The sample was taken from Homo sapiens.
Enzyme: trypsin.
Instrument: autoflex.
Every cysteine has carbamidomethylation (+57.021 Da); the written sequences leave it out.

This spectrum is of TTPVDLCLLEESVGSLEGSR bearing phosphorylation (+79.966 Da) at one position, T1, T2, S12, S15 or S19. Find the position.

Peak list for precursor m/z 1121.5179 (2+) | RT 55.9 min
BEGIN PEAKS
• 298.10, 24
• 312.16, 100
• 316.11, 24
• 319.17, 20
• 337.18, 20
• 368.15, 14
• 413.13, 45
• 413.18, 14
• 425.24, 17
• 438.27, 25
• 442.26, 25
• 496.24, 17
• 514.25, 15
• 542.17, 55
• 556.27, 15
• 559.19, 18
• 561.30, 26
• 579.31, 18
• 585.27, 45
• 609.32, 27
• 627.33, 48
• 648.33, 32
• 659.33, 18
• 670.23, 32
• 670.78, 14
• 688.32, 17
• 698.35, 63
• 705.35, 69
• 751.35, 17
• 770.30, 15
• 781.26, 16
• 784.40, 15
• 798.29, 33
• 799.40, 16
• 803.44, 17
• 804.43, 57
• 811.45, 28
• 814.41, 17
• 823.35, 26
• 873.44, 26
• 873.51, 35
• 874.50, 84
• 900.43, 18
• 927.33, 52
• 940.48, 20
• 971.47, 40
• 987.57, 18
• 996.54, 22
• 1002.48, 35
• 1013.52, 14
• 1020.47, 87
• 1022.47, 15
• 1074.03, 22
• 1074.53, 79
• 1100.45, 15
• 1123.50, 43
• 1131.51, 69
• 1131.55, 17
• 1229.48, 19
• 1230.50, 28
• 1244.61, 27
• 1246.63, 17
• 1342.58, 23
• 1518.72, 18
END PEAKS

Result: site S12, TTPVDLCLLEES[Phospho]VGSLEGSR. Supporting ion data: y6 at 648.33, y7 at 705.35 and y8 at 804.43. Fit: S12, not S15. S12, not S19, is consistent with y6 at 648.33, y7 at 705.35 and y8 at 804.43. Putting the modification on S12 matches b6 at 627.33, y18 2+ at 1020.47 and y12 at 1342.58; putting it on T2 does not.

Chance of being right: 0.99
What each peak is:
312.16: int(PVD)
319.17: y3
425.24: int(PVDL)
496.24: b5-H2O
514.25: b5
561.30: y5
585.27: int(PVDLC)
609.32: b6-H2O
627.33: b6
648.33: y6
688.32: y7-NH3
698.35: int(PVDLCL)
705.35: y7
804.43: y8
873.44: y9-H3PO4
900.43: b8
971.47: y18-H3PO4 2+
1002.48: y10-H3PO4
1013.52: b9
1020.47: y18 2+
1100.45: y10
1131.51: y11-H3PO4
1229.48: y11
1244.61: y12-H3PO4
1342.58: y12